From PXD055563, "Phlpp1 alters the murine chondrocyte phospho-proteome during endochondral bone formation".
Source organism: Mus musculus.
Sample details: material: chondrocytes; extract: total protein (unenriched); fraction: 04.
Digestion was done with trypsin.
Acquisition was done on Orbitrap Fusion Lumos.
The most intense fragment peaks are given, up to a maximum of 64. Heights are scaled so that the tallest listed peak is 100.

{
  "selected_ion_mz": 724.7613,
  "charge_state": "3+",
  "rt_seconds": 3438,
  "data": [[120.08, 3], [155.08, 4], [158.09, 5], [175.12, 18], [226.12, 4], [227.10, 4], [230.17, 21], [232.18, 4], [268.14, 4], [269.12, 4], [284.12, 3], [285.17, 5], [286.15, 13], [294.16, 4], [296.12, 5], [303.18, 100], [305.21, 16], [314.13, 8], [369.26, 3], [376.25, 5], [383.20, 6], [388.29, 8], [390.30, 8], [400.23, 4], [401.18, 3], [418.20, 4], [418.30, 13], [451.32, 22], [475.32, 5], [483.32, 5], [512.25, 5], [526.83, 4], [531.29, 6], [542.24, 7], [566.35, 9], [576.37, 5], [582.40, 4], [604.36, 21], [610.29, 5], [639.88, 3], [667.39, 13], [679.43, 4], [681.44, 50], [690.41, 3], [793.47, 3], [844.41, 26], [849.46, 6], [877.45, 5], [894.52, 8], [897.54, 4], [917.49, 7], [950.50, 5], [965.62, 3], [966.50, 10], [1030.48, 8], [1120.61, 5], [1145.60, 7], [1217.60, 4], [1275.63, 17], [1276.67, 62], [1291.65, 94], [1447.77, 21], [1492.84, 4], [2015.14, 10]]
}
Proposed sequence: (tmtpro)-K(tmtpro)VESPETNIDK(tmtpro)
P(correct): 90%
Mods: a TMTpro tag on the N-terminus, a TMTpro tag on K1 and a TMTpro tag on K11
Error: +0.1 ppm
Intensity explained: 12%
Backbone bonds with an ion: 8 of 10
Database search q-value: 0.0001
Source protein: Zinc finger CCCH domain-containing protein 11A (Zc3h11a, Q6NZF1)
Residues: 309-319
Organism: Mus musculus
Measured neutral mass: 2171.262 Da
Order not fixed by the main ion series: V2-E3, P5-E6
Explained peaks: 305.21 [intact tag]; 369.26 [b1^2]; 451.32 [y1]; 483.32 [b3^2]; 526.83 [b4^2]; 566.35 [y2]; 639.88 [b6^2]; 679.43 [y3]; 690.41 [b7^2]; 793.47 [y4]; 894.52 [y5]; 965.62 [b3]; 1120.61 [y7]
Likely also present: (tmtpro)-LGEPSEIDQR/2 at m/z 724.39, with 175.12 [y1]; 303.18 [y2]; 418.20 [y3]; 475.32 [b2]; 531.29 [y4]; 604.36 [b3]; 844.41 [y7]; 917.49 [b6]; 1030.48 [y9]; 1145.60 [b8]